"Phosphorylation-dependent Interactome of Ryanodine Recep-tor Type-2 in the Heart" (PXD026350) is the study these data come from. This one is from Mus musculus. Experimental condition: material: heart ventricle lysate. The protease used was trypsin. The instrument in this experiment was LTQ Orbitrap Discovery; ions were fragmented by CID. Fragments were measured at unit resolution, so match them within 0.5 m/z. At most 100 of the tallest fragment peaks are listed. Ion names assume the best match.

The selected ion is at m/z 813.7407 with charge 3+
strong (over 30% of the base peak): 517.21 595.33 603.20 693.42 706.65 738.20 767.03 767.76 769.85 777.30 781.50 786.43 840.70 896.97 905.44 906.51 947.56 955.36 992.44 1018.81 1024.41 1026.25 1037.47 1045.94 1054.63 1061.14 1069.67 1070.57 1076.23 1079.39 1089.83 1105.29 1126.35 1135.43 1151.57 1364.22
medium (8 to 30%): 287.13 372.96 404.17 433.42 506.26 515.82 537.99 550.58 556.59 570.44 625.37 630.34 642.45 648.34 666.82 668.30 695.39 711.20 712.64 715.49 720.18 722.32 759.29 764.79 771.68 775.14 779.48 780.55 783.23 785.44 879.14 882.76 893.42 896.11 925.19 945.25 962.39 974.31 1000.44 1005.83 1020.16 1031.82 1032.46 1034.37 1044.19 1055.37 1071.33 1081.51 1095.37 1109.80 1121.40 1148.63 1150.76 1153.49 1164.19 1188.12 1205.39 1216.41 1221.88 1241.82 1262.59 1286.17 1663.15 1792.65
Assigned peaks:
767.76,y15++
1018.81,y19++
1054.63,y20++
905.44,b8
1034.37,b9
1148.63,b10
947.56,b17++
1026.25,b19++
1055.37,b20++
777.30,y9 or b7
906.51,b8 iso1
Candidate: MLSAFNLQENYHTLSGSASGGVR
Assignment confidence: highly likely
Modified residues: none
Precursor mass error: +14.5 ppm
Share of listed intensity explained: 16%
Neutral mass: 2438.200 Da
Residues the ladder does not order: M1-S3, F5-Q8, Y11-S17, A18-S19, G21-R23